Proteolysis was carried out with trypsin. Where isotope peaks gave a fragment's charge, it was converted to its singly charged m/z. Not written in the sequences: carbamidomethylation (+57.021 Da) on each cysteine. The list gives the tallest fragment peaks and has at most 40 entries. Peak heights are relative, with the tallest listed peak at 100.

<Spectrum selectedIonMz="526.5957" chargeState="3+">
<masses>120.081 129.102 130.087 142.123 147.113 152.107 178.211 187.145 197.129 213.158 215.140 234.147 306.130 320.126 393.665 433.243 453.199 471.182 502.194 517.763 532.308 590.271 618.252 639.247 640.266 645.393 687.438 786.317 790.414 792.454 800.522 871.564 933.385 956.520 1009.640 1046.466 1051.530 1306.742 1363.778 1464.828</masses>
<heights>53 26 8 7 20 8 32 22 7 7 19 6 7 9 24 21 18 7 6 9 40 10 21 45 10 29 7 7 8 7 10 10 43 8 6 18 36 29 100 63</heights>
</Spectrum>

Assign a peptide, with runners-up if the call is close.
N(deam)DDRHFFLVAQSK
Estimated confidence: confident

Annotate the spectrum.
147.113 y1 | 234.147 y2 | 433.243 y4 | 532.308 y5 | 645.393 y6 | 792.454 y7 | 502.194 b4 | 639.247 b5 | 320.126 b5(2+) | 786.317 b6 | 393.665 b6(2+) | 933.385 b7 | 1046.466 b8 | 129.102 y1-H2O | 130.087 y1-NH3 | 213.158 int LV | 120.081 F immonium

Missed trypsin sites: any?
Yes, 1; the enzyme did not cut after R4.

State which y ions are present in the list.
y1, y2, y4, y5, y6 and y7.

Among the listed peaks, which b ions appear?
b4, b5, b6, b7 and b8.